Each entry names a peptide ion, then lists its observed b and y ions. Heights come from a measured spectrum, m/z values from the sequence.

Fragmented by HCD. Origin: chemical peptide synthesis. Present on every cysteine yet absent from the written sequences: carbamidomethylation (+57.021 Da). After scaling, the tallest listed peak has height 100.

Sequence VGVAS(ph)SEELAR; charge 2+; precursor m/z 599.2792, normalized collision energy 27
```
157.0972 | 27.0 "b(2)"
175.1190 | 25.0 "y(1)"
246.1561 | 21.0 "y(2)"
256.1656 | 74.0 "b(3)"
327.2027 | 26.0 "b(4)"
359.2401 | 17.0 "y(3)"
471.7000 | 23.0 "y(8)²⁺"
488.2827 | 13.0 "y(4)"
521.2343 | 33.0 "y(9)²⁺"
549.7450 | 13.0 "y(10)²⁺"
617.3253 | 21.0 "y(5)"
871.3557 | 60.0 "y(7)"
942.3928 | 100.0 "y(8)"
1041.4612 | 13.0 "y(9)"
1098.4827 | 34.0 "y(10)"
```

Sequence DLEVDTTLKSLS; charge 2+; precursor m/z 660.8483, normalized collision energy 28
```
106.0499 | 10.2 "y(1)"
219.1339 | 9.1 "y(2)"
229.1183 | 95.5 "b(2)"
306.1660 | 3.4 "y(3)"
358.1609 | 100.0 "b(3)"
434.2609 | 23.9 "y(4)"
457.2293 | 17.0 "b(4)"
508.2690 | 3.4 "b(9)²⁺"
546.7928 | 6.8 "y(10)²⁺"
547.3450 | 13.6 "y(5)"
551.7850 | 8.0 "b(10)²⁺"
572.2562 | 5.7 "b(5)"
603.3348 | 6.8 "y(11)²⁺"
608.3270 | 2.3 "b(11)²⁺"
648.3926 | 14.8 "y(6)"
673.3039 | 4.5 "b(6)"
749.4404 | 18.2 "y(7)"
774.3516 | 3.4 "b(7)"
864.4673 | 63.6 "y(8)"
887.4357 | 4.5 "b(8)"
963.5357 | 45.5 "y(9)"
1015.5306 | 2.3 "b(9)"
1092.5782 | 25.0 "y(10)"
1102.5626 | 42.0 "b(10)"
1215.6467 | 2.3 "b(11)"
```

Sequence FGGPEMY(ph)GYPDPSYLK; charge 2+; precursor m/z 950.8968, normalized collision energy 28
```
147.1128 | 7.0 "y(1)"
205.0972 | 2.0 "b(2)"
260.1969 | 9.0 "y(2)"
262.1186 | 3.0 "b(3)"
423.2602 | 7.0 "y(3)"
488.2140 | 9.0 "b(5)"
510.2922 | 4.0 "y(4)"
607.3450 | 100.0 "y(5)"
619.2545 | 7.0 "b(6)"
707.2935 | 2.0 "y(11)²⁺"
722.3719 | 5.0 "y(6)"
819.4247 | 58.0 "y(7)"
820.3411 | 15.0 "y(13)²⁺"
848.8519 | 6.0 "y(14)²⁺"
862.2841 | 8.0 "b(7)"
877.3626 | 1.0 "y(15)²⁺"
919.3056 | 2.0 "b(8)"
982.4880 | 8.0 "y(8)"
1039.5095 | 36.0 "y(9)"
1082.3689 | 14.0 "b(9)"
1282.5392 | 25.0 "y(10)"
1294.4486 | 9.0 "b(11)"
1413.5796 | 13.0 "y(11)"
```

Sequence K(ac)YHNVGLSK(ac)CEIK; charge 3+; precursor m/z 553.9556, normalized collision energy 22
```
147.1128 | 17.0 "y(1)"
260.1969 | 9.0 "y(2)"
293.1426 | 4.0 "b(4)²⁺"
342.6768 | 17.0 "b(5)²⁺"
360.1915 | 7.0 "y(5)²⁺"
371.1876 | 43.0 "b(6)²⁺"
389.2395 | 4.0 "y(3)"
403.7075 | 50.0 "y(6)²⁺"
427.7296 | 32.0 "b(7)²⁺"
460.2495 | 17.0 "y(7)²⁺"
471.2350 | 18.0 "b(3)"
488.7602 | 8.0 "y(8)²⁺"
549.2701 | 31.0 "y(4)"
556.2984 | 5.0 "b(9)²⁺"
585.2780 | 7.0 "b(4)"
636.3137 | 4.0 "b(10)²⁺"
663.8453 | 5.0 "y(11)²⁺"
684.3464 | 13.0 "b(5)"
700.8350 | 18.0 "b(11)²⁺"
719.3756 | 30.0 "y(5)"
741.3679 | 59.0 "b(6)"
745.3770 | 1.0 "y(12)²⁺"
757.3770 | 17.0 "b(12)²⁺"
806.4077 | 100.0 "y(6)"
854.4519 | 35.0 "b(7)"
919.4918 | 17.0 "y(7)"
941.4839 | 5.0 "b(8)"
976.5132 | 25.0 "y(8)"
1111.5895 | 3.0 "b(9)"
1400.6627 | 1.0 "b(11)"
```

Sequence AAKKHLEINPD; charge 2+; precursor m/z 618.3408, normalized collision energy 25
```
231.0975 | 100.0 "y(2)"
345.1405 | 17.0 "y(3)"
389.7321 | 1.0 "b(7)²⁺"
399.2714 | 6.0 "b(4)"
446.2742 | 2.0 "b(8)²⁺"
458.2245 | 2.0 "y(4)"
503.2956 | 30.0 "b(9)²⁺"
547.3036 | 4.0 "y(9)²⁺"
551.8220 | 15.0 "b(10)²⁺"
587.2672 | 4.0 "y(5)"
649.4144 | 9.0 "b(6)"
700.3512 | 2.0 "y(6)"
778.4570 | 9.0 "b(7)"
837.4101 | 6.0 "y(7)"
891.5411 | 23.0 "b(8)"
965.5051 | 5.0 "y(8)"
1005.5840 | 86.0 "b(9)"
```

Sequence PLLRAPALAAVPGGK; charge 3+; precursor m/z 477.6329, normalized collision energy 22
```
179.6079 | 1.0 "y(4)²⁺"
204.1343 | 1.0 "y(2)"
211.1441 | 16.0 "b(2)"
229.1421 | 4.0 "y(5)²⁺"
261.1557 | 2.0 "y(3)"
276.1868 | 3.0 "b(5)²⁺"
300.1792 | 14.0 "y(7)²⁺"
324.7132 | 6.0 "b(6)²⁺"
356.7213 | 10.0 "y(8)²⁺"
358.2085 | 95.0 "y(4)"
360.2318 | 39.0 "b(7)²⁺"
416.7738 | 70.0 "b(8)²⁺"
440.7662 | 2.0 "y(10)²⁺"
452.2924 | 73.0 "b(9)²⁺"
457.2769 | 27.0 "y(5)"
487.8109 | 51.0 "b(10)²⁺"
528.3140 | 70.0 "y(6)"
537.3452 | 9.0 "b(11)²⁺"
551.3664 | 4.0 "b(5)"
554.3353 | 7.0 "y(12)²⁺"
599.3511 | 82.0 "y(7)"
610.8773 | 100.0 "y(13)²⁺"
667.4194 | 46.0 "y(14)²⁺"
712.4352 | 11.0 "y(8)"
719.4563 | 61.0 "b(7)"
783.4723 | 2.0 "y(9)"
832.5403 | 38.0 "b(8)"
903.5775 | 10.0 "b(9)"
974.6146 | 16.0 "b(10)"
1073.6830 | 1.0 "b(11)"
```

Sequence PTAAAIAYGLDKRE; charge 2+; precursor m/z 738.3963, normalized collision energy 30
```
148.0604 | 41.0 "y(1)"
199.1077 | 23.0 "b(2)"
270.1448 | 22.0 "b(3)"
341.1819 | 46.0 "b(4)"
412.2191 | 52.0 "b(5)"
432.2565 | 45.0 "y(3)"
525.3031 | 27.0 "b(6)"
568.3090 | 85.0 "y(10)²⁺"
596.3402 | 20.0 "b(7)"
639.3461 | 19.0 "y(12)²⁺"
717.3890 | 36.0 "y(6)"
880.4523 | 45.0 "y(7)"
951.4894 | 100.0 "y(8)"
1064.5735 | 51.0 "y(9)"
1135.6106 | 24.0 "y(10)"
1277.6848 | 22.0 "y(12)"
```

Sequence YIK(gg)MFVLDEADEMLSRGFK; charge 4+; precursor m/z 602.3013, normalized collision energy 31
```
147.1128 | 7.0 "y(1)"
277.1547 | 7.0 "b(2)"
484.2551 | 5.0 "y(8)²⁺"
504.2451 | 4.0 "y(13)³⁺"
519.2925 | 7.0 "b(3)"
541.7686 | 11.0 "y(9)²⁺"
577.2872 | 17.0 "y(10)²⁺"
594.3358 | 10.0 "y(5)"
641.8085 | 33.0 "y(11)²⁺"
650.3331 | 4.0 "b(4)"
699.3219 | 100.0 "y(12)²⁺"
707.4199 | 8.0 "y(6)"
710.6835 | 8.0 "y(17)³⁺"
755.8640 | 91.0 "y(13)²⁺"
797.4014 | 22.0 "b(5)"
805.3981 | 13.0 "y(14)²⁺"
838.4604 | 8.0 "y(7)"
878.9324 | 9.0 "y(15)²⁺"
896.4698 | 21.0 "b(6)"
967.5030 | 7.0 "y(8)"
1082.5299 | 4.0 "y(9)"
1153.5670 | 3.0 "y(10)"
```